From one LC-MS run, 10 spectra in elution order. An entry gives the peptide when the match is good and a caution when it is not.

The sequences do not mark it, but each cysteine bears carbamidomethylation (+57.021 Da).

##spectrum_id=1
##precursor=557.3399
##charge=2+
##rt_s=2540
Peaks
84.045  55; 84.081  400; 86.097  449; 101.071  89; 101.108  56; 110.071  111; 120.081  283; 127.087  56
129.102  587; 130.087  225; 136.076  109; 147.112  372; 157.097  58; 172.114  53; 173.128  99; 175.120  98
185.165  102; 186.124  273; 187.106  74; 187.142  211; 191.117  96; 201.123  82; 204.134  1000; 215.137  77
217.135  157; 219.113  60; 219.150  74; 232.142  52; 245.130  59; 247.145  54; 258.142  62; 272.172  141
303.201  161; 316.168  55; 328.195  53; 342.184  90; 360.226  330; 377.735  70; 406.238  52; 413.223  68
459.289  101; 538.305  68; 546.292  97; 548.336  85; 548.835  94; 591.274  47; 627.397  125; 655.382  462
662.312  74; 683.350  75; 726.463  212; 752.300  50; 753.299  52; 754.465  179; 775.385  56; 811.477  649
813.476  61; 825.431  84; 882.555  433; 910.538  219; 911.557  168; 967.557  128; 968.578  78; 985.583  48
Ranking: not identified
Measured neutral mass: 1112.665 Da

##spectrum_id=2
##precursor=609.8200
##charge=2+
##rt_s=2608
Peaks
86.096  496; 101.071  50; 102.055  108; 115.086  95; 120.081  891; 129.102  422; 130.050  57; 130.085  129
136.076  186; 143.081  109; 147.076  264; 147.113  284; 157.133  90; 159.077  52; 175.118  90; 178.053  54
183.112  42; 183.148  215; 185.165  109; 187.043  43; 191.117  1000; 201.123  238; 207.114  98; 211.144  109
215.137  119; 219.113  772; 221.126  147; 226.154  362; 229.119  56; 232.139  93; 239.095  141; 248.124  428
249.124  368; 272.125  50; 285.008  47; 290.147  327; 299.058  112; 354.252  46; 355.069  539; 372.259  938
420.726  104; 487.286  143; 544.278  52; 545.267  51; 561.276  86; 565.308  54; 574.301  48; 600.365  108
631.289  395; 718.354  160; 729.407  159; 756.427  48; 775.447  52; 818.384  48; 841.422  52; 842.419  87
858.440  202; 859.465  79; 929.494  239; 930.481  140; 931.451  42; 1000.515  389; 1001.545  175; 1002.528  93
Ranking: no reliable match
Measured neutral mass: 1217.625 Da

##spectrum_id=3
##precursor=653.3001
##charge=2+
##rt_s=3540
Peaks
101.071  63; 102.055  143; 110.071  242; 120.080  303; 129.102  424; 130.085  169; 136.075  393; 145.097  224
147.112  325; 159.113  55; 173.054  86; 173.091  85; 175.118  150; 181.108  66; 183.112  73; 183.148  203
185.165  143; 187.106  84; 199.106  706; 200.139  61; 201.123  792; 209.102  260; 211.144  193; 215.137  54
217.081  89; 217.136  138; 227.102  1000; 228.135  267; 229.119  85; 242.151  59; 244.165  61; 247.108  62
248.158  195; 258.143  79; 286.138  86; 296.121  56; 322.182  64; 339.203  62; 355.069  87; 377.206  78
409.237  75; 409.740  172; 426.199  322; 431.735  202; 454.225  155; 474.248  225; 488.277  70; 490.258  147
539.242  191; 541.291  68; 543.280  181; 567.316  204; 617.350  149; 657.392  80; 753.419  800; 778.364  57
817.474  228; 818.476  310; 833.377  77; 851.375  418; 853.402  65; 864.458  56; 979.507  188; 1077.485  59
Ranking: no peptide assigned
Measured neutral mass: 1304.586 Da

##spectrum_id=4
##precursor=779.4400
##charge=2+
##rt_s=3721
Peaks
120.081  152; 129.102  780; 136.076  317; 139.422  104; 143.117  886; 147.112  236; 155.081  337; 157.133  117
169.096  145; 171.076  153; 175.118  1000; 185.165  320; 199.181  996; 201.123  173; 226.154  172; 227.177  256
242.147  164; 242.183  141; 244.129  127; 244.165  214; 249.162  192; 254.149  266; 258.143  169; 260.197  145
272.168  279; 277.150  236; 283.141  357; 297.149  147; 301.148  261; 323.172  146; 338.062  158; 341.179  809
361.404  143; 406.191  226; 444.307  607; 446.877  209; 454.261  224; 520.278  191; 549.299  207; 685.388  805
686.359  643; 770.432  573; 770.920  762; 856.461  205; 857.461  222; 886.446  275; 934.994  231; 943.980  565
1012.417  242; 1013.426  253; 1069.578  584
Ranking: not identified
Measured neutral mass: 1556.865 Da

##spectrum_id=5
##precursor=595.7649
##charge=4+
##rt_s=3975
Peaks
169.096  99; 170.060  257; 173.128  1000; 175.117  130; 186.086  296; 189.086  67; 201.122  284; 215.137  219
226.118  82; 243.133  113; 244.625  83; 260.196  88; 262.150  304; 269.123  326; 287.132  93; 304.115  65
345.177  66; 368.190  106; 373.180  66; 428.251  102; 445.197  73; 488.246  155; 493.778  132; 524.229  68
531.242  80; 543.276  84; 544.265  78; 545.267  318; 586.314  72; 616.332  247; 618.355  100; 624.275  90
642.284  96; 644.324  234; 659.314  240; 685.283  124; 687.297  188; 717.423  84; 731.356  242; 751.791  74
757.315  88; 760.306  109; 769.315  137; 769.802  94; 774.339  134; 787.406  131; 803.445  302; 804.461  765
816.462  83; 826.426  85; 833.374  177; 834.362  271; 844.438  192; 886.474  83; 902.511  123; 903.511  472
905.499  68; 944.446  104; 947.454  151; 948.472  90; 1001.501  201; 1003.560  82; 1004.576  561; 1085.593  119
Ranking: not identified
Measured neutral mass: 2379.030 Da

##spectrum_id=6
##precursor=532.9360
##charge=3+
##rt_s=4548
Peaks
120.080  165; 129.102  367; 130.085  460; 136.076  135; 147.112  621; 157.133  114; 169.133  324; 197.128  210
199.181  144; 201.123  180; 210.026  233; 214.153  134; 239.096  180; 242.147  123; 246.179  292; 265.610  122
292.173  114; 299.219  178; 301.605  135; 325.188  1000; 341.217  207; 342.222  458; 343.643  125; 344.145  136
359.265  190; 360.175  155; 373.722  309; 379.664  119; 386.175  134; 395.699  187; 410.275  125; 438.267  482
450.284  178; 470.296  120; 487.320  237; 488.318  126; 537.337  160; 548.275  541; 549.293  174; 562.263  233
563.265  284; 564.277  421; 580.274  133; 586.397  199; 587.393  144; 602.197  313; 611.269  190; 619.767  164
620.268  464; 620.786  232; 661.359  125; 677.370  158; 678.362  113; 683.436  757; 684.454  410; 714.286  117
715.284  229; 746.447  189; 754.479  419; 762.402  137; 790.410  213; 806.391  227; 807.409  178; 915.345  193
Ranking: none found
Measured neutral mass: 1595.786 Da

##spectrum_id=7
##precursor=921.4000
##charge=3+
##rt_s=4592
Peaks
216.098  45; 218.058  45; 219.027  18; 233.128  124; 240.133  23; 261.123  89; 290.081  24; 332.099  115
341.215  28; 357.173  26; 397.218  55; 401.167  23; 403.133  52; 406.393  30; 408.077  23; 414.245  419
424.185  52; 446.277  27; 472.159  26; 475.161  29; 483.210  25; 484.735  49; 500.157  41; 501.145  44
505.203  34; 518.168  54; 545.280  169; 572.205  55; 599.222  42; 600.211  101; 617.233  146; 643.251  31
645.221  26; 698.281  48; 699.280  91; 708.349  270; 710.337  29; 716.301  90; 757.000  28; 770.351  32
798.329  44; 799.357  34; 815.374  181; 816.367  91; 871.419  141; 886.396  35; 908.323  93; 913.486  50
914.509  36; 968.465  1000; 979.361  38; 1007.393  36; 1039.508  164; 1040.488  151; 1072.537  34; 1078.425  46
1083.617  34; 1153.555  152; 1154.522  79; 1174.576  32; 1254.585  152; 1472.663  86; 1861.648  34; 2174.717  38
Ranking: unidentified
Measured neutral mass: 2761.178 Da

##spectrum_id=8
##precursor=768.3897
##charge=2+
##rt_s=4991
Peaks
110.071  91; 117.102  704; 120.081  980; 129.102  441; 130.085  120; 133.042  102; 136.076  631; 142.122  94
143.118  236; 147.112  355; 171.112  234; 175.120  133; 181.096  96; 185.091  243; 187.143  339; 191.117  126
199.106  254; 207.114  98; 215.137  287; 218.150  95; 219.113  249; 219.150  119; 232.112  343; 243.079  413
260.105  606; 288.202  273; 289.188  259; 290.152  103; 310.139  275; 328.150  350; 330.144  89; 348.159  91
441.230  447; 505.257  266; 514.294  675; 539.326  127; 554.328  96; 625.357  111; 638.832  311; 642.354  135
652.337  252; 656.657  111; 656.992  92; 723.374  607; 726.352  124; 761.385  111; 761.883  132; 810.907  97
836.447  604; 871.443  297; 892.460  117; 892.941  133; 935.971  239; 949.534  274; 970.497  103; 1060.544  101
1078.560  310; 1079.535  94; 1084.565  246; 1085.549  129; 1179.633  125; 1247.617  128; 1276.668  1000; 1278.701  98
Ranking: no confident match
Measured neutral mass: 1534.765 Da

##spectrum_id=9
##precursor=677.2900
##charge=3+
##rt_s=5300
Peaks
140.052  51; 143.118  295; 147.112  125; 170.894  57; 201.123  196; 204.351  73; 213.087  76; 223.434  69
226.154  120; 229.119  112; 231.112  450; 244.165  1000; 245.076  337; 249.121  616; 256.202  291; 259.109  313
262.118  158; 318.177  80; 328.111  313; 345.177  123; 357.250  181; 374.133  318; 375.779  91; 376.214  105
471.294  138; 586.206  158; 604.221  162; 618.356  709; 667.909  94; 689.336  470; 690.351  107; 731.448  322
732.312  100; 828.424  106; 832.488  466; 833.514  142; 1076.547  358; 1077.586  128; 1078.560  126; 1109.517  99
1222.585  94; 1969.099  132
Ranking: no peptide assigned
Measured neutral mass: 2028.848 Da

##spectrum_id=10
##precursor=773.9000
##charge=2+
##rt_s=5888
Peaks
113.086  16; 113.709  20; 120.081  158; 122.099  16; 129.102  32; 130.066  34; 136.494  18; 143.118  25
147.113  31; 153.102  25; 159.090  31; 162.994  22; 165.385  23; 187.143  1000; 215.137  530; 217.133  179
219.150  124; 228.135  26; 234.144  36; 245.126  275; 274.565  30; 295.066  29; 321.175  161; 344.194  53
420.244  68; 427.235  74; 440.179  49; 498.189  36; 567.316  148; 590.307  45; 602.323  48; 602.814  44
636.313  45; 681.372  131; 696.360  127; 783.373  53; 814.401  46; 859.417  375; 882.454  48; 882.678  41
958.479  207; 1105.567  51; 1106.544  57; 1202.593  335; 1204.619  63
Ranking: unassigned
Measured neutral mass: 1545.785 Da

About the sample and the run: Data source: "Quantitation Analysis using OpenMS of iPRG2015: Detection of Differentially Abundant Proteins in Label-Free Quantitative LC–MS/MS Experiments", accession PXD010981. Material from Saccharomyces cerevisiae was analysed. The sample: strain: S288c (ATCC 204508); material: tryptic digest of whole cells with spiked-in protein digests; spike-in mixture: sample 1. Proteins were digested with trypsin. Note that the data were acquired on Q Exactive with HCD fragmentation.